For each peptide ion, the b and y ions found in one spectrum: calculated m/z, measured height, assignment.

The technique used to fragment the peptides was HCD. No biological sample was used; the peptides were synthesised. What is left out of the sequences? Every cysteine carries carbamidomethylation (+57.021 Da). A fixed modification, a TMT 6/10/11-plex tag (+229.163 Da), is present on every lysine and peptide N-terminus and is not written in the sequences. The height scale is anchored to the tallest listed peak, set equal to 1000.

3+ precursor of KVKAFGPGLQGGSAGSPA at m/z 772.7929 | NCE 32
[187.108, 1000] y2
[274.140, 90] y3
[522.381, 20] b3++
[557.899, 30] b4++
[587.428, 10] b1
[631.434, 60] b5++
[659.944, 60] b6++
[736.981, 60] b8++
[793.523, 170] b9++
[857.553, 220] b10++
[886.063, 80] b11++
[914.574, 80] b12++
[958.090, 130] b13++
[993.609, 130] b14++
[1022.120, 180] b15++
[1065.635, 480] b16++
[1261.860, 20] b5
[1318.881, 10] b6

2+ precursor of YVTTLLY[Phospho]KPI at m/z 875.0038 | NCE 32
[229.155, 40] y2
[393.234, 360] b1
[492.302, 360] b2
[586.413, 110] y3
[593.350, 170] b3
[694.397, 190] b4
[760.930, 1000] b8++
[807.481, 190] b5
[809.457, 40] b9++
[829.442, 180] y4
[920.565, 170] b6
[942.526, 150] y5
[1055.610, 140] y6
[1156.658, 100] y7
[1163.595, 80] b7
[1257.706, 170] y8
[1356.774, 110] y9
[1520.853, 30] b8

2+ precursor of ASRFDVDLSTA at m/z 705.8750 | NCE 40
[191.103, 110] y2
[301.207, 60] b1
[388.239, 30] b2
[403.722, 580] b5++
[453.256, 50] b6++
[510.769, 1000] b7++
[544.340, 10] b3
[567.311, 70] b8++
[610.827, 60] b9++
[661.351, 20] b10++
[720.341, 10] y7
[806.436, 80] b5
[905.504, 20] b6
[1020.531, 140] b7
[1110.543, 10] y10
[1133.615, 10] b8

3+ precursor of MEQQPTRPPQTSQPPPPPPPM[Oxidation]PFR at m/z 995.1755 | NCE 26
[623.326, 600] y11++
[869.941, 1000] b13++
[918.467, 400] b14++
[1738.874, 200] b13

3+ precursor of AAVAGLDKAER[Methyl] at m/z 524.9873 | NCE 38
[189.135, 840] y1
[301.207, 150] b1
[372.244, 240] b2
[373.740, 1000] y4++
[471.313, 240] b3
[516.306, 90] y7++
[542.350, 130] b4
[551.825, 210] y8++
[592.874, 330] b8++
[599.371, 300] b5
[601.359, 180] y9++
[628.392, 280] b9++
[636.877, 500] y10++
[692.914, 780] b10++
[746.472, 90] y4
[827.482, 340] b7
[1102.642, 70] y8

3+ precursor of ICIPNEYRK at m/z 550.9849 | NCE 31
[343.254, 150] b1
[348.224, 1000] y3++
[376.276, 230] y1
[412.745, 20] y4++
[503.285, 220] b2
[518.293, 130] y6++
[574.835, 90] y7++
[616.369, 440] b3
[638.339, 30] b8++
[654.850, 340] y8++
[827.465, 80] b5
[956.507, 350] b6
[1035.578, 80] y6

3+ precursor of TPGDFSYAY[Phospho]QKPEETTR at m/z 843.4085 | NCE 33
[175.119, 260] y1
[276.167, 70] y2
[331.218, 1000] b1
[377.214, 200] y3
[485.292, 20] b3
[506.257, 170] y4
[545.309, 80] y7++
[600.319, 460] b4
[609.338, 60] y8++
[635.299, 10] y5
[730.853, 40] y9++
[732.352, 360] y6
[747.387, 60] b5
[766.371, 70] y10++
[834.419, 120] b6
[847.903, 70] y11++
[891.419, 40] y12++
[898.937, 180] b11++
[964.953, 140] y13++
[997.483, 40] b7
[1011.984, 40] b13++
[1022.467, 30] y14++
[1068.520, 50] b8
[1076.506, 30] b14++
[1089.610, 30] y7
[1099.504, 180] y16++
[1177.553, 80] b16++
[1217.669, 20] y8
[1531.735, 20] y10

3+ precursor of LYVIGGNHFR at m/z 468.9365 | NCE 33
[175.119, 130] y1
[230.127, 80] y3++
[287.148, 50] y4++
[315.659, 60] y5++
[322.187, 130] y2
[343.254, 360] b1
[344.170, 90] y6++
[400.712, 40] y7++
[459.246, 90] y3
[506.318, 1000] b2
[573.289, 40] y4
[605.386, 810] b3
[630.311, 120] y5
[687.332, 790] y6
[718.470, 50] b4
[775.492, 20] b5
[800.416, 170] y7
[946.556, 20] b7

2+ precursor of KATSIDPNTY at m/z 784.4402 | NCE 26
[283.129, 20] y2
[480.318, 30] b5++
[494.225, 130] y4
[537.832, 1000] b6++
[586.358, 30] b7++
[587.428, 20] b1
[609.251, 20] y5
[643.379, 170] b8++
[658.465, 10] b2
[693.903, 190] b9++
[759.513, 10] b3
[846.545, 20] b4
[959.629, 50] b5
[1074.656, 250] b6
[1285.752, 20] b8

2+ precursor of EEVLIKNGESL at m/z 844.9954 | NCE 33
[219.134, 30] y2
[359.213, 410] b1
[488.255, 580] b2
[519.241, 20] y5
[585.879, 440] b6++
[587.324, 510] b3
[642.900, 370] b7++
[671.411, 180] b8++
[700.408, 540] b4
[735.932, 1000] b9++
[779.448, 480] b10++
[813.492, 420] b5
[876.499, 490] y6
[989.583, 240] y7
[1102.667, 220] y8
[1170.750, 30] b6
[1201.735, 150] y9
[1330.778, 130] y10

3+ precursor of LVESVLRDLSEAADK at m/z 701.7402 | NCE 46
[343.254, 600] b1
[376.276, 1000] y1
[442.323, 280] b2
[491.303, 240] y2
[513.829, 60] b7++
[562.340, 240] y3
[571.365, 460] b3
[627.885, 20] b9++
[633.377, 270] y4
[658.397, 550] b4
[671.401, 30] b10++
[735.922, 70] b11++
[757.466, 450] b5
[762.419, 100] y5
[766.928, 50] y12++
[771.440, 50] b12++
[806.959, 20] b13++
[831.449, 20] y13++
[849.452, 140] y6
[864.472, 90] b14++
[870.550, 110] b6
[880.983, 30] y14++
[962.536, 70] y7
[1077.562, 40] y8

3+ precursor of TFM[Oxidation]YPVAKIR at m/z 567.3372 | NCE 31
[175.119, 1000] y1
[288.203, 100] y2
[323.234, 70] y3++
[331.218, 390] b1
[358.753, 120] y4++
[456.813, 740] y6++
[478.286, 420] b2
[538.345, 570] y7++
[611.863, 120] y8++
[625.322, 700] b3
[685.397, 320] y9++
[706.904, 480] b8++
[716.498, 270] y4
[763.446, 720] b9++
[788.385, 670] b4
[815.566, 160] y5
[912.619, 590] y6
[1075.682, 130] y7

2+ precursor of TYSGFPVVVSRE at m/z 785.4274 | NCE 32
[148.060, 90] y1
[304.162, 80] y2
[331.218, 770] b1
[391.194, 160] y3
[490.262, 160] y4
[494.281, 330] b2
[495.274, 70] y9++
[581.313, 260] b3
[589.330, 120] y5
[638.335, 370] b4
[688.399, 80] y6
[711.901, 1000] b11++
[882.456, 90] b6
[932.520, 140] y8
[981.524, 640] b7
[989.541, 320] y9
[1076.573, 480] y10
[1080.593, 460] b8
[1179.661, 170] b9
[1239.637, 560] y11
[1266.693, 90] b10

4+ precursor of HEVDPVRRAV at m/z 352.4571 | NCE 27
[184.118, 150] b1++
[248.639, 110] b2++
[298.174, 40] b3++
[300.701, 30] y5++
[345.224, 10] y3
[349.227, 1000] y6++
[355.687, 300] b4++
[367.229, 280] b1
[406.741, 180] y7++
[456.275, 130] y8++
[496.272, 140] b2
[520.796, 120] y9++
[710.367, 20] b4